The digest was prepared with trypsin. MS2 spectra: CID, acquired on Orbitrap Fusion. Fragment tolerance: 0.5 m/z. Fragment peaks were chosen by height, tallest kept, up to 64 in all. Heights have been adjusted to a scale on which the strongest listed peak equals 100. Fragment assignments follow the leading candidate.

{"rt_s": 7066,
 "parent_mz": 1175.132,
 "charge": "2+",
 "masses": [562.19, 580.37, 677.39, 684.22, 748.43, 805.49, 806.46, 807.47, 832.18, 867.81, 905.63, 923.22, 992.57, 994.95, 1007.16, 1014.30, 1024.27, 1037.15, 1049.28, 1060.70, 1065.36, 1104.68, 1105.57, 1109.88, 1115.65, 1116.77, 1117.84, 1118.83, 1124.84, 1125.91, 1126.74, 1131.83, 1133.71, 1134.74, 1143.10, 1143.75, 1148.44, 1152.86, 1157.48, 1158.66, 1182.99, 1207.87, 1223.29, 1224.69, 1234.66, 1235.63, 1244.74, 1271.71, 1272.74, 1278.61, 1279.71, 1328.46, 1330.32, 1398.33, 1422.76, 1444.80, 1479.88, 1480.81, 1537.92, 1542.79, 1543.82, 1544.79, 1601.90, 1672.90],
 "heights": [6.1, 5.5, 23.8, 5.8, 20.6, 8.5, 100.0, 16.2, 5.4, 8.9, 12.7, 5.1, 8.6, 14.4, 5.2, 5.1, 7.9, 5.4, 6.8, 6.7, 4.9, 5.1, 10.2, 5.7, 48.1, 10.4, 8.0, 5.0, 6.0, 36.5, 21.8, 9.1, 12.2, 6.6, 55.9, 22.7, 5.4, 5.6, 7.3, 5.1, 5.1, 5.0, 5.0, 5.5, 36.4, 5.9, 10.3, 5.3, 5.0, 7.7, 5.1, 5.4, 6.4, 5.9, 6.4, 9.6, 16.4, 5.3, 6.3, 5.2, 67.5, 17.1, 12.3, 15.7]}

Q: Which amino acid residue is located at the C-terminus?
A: It is lysine (K).

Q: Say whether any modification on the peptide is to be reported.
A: Yes, this peptide carries a TMTpro tag on the N-terminus, oxidation on M6 and a TMTpro tag on K15.

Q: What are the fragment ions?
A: 580.37 [y2]; 677.39 [b3]; 748.43 [b4]; 806.46 [y4]; 807.47 [y4 iso1]; 905.63 [y5]; 992.57 [b6]; 1105.57 [b7]; 1115.65 [y7]; 1116.77 [y7 iso1]; 1234.66 [b8]; 1235.63 [b8 iso1]; 1244.74 [y8]; 1444.80 [b10]; 1543.82 [b11]; 1544.79 [b11 iso1]; 1601.90 [y11]; 1672.90 [y12]

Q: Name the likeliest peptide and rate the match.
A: (+304.21)-QEDAPM(+15.99)IEPLVPEEK(+304.21) (prob. 0.99)

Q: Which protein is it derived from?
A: Isoform 2 of Band 4.1-like protein 3 (EPB41L3, Q9Y2J2-2), residues 589 to 603.

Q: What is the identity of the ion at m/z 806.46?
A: For m/z 806.46, the assignment is y4: the last 4 residues (PEEK), charge 1+.

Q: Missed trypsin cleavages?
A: None were missed.